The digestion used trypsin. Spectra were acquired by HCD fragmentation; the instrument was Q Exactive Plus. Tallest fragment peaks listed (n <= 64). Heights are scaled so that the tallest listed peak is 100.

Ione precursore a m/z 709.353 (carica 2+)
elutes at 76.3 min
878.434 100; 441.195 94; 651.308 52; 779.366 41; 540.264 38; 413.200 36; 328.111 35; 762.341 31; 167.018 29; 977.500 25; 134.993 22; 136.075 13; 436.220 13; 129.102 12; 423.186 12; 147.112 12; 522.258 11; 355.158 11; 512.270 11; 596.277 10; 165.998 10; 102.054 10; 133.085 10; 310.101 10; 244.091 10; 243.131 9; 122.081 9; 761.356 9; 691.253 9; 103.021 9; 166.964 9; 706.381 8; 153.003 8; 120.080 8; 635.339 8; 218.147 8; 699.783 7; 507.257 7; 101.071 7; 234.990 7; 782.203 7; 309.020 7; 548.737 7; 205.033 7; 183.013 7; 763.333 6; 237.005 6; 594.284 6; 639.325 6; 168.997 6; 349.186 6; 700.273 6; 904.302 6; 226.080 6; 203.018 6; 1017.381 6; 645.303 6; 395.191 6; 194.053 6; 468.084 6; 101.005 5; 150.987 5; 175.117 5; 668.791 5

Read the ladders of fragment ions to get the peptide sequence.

At charge 2+, a precursor m/z of 709.353 gives a neutral mass of 1416.691 Da.

y series from the C-terminal end, starting value H2O + H+ (19.018):
y1 147.112: +128.094 = K
y2 218.147: +71.035 = A
y3 349.186: +131.039 = M
y4 436.220: +87.034 = S
y5 507.257: +71.037 = A
y6 594.284: +87.027 = S
y7 651.308: +57.024 = G
y8 779.366: +128.058 = Q
y9 878.434: +99.068 = V
y10 977.500: +99.066 = V
Step from the last y ion to MH+: 440.20 = a gap of unknown composition

b ladder as read from the N-terminus, with a proton (1.007) as the base:
b 328.111: +327.104 = a gap of unknown composition
b 441.195: +113.084 = L/I
b 540.264: +99.069 = V
b 639.325: +99.061 = V

Partial sequence: [327.104]LVVQGSASMAK. Each L may be isoleucine.

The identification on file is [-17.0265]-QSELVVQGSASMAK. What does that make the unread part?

327.104: [-17.0265]-QSE, 327.107 by calculation
Its calculated mass is 1416.692 Da, and the precursor gives 1416.691.

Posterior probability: 99%
Matched peaks: 101.071 imm. Q | 102.054 imm. E | 129.102 y1-H2O+ | 147.112 y1+ | 218.147 y2+ | 243.131 internal EL | 310.101 b3-H2O+ | 328.111 b3+ | 349.186 y3+ | 413.200 a4+ | 423.186 b4-H2O+ | 436.220 y4+ | 441.195 b4+ | 507.257 y5+ | 512.270 a5+ | 522.258 b5-H2O+ | 540.264 b5+ | 594.284 y6+ | 639.325 b6+ | 651.308 y7+ | 761.356 y8-H2O+ | 762.341 y8-NH3+ | 779.366 y8+ | 878.434 y9+ | 977.500 y10+